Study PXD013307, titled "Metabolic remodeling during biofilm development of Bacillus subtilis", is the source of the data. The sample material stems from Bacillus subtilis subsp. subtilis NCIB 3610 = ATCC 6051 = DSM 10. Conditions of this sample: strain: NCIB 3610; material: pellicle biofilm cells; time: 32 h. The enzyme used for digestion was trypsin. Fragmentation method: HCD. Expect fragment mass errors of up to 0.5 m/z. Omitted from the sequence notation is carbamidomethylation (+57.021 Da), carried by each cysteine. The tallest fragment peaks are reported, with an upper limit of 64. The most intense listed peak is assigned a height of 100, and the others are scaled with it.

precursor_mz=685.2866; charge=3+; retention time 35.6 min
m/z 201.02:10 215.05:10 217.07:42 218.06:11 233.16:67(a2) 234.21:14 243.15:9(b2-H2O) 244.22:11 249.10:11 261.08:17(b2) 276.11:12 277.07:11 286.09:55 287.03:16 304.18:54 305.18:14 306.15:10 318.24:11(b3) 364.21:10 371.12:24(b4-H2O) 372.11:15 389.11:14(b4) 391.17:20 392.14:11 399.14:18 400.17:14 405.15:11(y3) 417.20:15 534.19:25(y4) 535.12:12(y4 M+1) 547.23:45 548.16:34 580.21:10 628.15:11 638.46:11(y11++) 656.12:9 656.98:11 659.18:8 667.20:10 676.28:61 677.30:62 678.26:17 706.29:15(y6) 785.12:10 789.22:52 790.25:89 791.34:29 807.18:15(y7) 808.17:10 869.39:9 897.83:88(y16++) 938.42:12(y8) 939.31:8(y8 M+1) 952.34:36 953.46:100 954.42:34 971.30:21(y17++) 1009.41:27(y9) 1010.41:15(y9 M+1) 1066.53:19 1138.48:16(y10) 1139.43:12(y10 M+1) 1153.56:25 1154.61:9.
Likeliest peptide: LFGADCDHEAMTGDEVMR
Confidence in the match: very high, 99%
Mods: only the fixed ones | Elemental formula: C83H128N24O31S3 | Monoisotopic mass: 2052.8339 Da | Mass error: +2.0 ppm | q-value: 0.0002 | Taxon: Bacillus subtilis | Order not shown by the fragments: D5-D7, G13-D14, V16-R18